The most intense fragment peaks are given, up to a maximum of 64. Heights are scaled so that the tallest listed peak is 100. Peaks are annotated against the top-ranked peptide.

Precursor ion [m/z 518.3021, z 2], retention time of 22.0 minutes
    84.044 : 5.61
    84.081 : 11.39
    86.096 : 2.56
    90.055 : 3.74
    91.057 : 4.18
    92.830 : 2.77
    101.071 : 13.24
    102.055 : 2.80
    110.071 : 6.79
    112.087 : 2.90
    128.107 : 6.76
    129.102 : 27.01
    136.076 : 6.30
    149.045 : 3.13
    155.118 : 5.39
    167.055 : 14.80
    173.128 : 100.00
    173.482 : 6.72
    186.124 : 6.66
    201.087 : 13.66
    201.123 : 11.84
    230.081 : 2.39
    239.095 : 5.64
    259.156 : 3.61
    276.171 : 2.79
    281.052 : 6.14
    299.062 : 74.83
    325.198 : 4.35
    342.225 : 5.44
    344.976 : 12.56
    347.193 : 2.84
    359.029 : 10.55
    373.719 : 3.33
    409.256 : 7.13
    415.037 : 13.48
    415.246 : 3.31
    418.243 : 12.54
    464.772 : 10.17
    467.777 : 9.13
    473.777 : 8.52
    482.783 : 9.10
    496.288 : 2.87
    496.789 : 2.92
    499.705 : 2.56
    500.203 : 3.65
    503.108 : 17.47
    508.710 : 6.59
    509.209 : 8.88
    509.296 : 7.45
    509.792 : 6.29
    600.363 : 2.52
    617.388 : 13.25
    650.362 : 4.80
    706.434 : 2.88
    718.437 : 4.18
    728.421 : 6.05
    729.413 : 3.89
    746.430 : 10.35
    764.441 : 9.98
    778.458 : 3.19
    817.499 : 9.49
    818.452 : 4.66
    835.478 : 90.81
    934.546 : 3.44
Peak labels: 90.06 y1, 347.19 y3, 650.36 y5, 778.46 y6, 835.48 y7, 418.24 y7++, 934.55 y8, 467.78 y8++, 201.12 b2, 817.50 b7, 409.26 b7++, 473.78 b8++, 201.09 y2-H2O, 818.45 y7-NH3, 464.77 b8-H2O++, 173.13 a2, 509.30 prec-H2O++, 509.79 prec-NH3++, 186.12 internal GK, 276.17 internal FK, 342.23 internal GKR, 84.04 immonium E-H2O, 84.08 immonium K-NH3, 102.06 immonium E, 112.09 immonium R-NH3
Rank 1: TVGKRFKEA
Reliability: 0.99
Modifications: none
Chemical formula: C46H78N14O13
Theoretical neutral mass: 1034.5873 Da
Precursor error: +2.3 ppm
Matched intensity: 50%
Protein match: Large ribosomal subunit protein uL30 (RPL7, P18124)
Position in protein: 196-204
Precursor neutral mass: 1034.590 Da
Residues the ladder does not order: R5-F6

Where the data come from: Source organism: Homo sapiens. Recorded for this sample: run type: fraction series; strain: SK-N-MC expressing HLA-A*02:01; material: cells; health: Ewing sarcoma; treatment: interferon gamma; dose: 100 IU/mL; time: 24 h; extract: HLA class I peptides (bb7.2 immunoprecipitation); fraction: 10. The peptides went into the measurement without being digested by a protease. Spectra were acquired by HCD fragmentation; the instrument was Orbitrap Fusion.